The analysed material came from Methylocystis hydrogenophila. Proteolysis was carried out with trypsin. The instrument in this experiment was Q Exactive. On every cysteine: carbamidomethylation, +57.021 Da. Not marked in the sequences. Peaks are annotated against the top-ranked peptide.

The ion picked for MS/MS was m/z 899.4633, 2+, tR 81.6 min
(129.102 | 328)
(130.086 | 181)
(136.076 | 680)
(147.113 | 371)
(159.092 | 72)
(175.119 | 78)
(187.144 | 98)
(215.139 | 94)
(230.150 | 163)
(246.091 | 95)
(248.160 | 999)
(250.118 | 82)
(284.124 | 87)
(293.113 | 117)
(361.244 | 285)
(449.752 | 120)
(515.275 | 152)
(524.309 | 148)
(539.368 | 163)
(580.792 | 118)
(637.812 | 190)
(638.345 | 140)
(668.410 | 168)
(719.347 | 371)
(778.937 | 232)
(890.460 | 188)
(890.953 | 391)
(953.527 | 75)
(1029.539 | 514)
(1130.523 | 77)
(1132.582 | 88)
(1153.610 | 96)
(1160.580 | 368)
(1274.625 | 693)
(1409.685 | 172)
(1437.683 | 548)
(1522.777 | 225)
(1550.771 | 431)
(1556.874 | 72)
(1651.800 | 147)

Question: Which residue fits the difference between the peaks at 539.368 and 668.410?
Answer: The separation is 129.042, consistent with glutamate (E) at residue mass 129.043.

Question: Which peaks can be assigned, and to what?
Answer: y1 +K = 147.11, y2 +T = 248.16, y3 +I = 361.24, y4 +Y = 524.31, y5 +N = 638.35, y9 = 1130.52, b5 = 539.37, b6 +E = 668.41, b8 2+ +TE = 449.75, b9 +M = 1029.54, b9 2+ = 515.28, b10 +M = 1160.58, b10 2+ = 580.79, b11 +N = 1274.63, b11 2+ = 637.81, b12 +Y = 1437.68, b12 2+ = 719.35, b13 +I = 1550.77, b14 +T = 1651.80, y1-H2O = 129.10, y1-NH3 = 130.09, y2-H2O = 230.15, a10 = 1132.58, a12 = 1409.69, a13 = 1522.78, prec-H2O 2+ = 890.46, prec-NH3 2+ = 890.95, internal IT-CO = 187.14, internal IT = 215.14, internal MN = 246.09, immonium Y = 136.08

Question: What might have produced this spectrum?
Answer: RLVAVETEMMNYITK (confidence 0.99)

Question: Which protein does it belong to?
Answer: Uncharacterized protein (EHO51_09220, A0A3G8MBM9, Methylocystis rosea), residues 72 to 86.